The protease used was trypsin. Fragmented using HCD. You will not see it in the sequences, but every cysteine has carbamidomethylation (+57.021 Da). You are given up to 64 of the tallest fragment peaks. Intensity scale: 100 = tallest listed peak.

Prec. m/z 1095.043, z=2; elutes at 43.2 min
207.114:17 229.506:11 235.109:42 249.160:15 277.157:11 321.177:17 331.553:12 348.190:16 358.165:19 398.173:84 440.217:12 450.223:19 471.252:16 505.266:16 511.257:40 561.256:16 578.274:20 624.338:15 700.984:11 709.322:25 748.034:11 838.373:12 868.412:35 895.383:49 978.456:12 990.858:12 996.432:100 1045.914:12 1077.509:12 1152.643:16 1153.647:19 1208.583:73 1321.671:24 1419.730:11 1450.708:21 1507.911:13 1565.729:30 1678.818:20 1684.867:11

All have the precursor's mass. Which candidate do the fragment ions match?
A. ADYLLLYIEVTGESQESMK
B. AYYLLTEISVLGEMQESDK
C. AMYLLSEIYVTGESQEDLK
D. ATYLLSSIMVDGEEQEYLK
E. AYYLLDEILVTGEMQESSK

Pick E, AYYLLDEILVTGEMQESSK.

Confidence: almost certain, 99%
Peak labels: 207.114: a2, 235.109: b2, 249.160: int(YL-CO), 277.157: int(YL), 321.177: y3, 358.165: int(LDE), 398.173: b3, 440.217: int(YYL), 450.223: y4, 505.266: int(YLLD), 511.257: b4, 561.256: y5-NH3, 578.274: y5, 624.338: b5, 709.322: y6, 838.373: y7, 868.412: b7, 895.383: y8, 996.432: y9, 1208.583: y11, 1321.671: y12, 1450.708: y13, 1565.729: y14, 1678.818: y15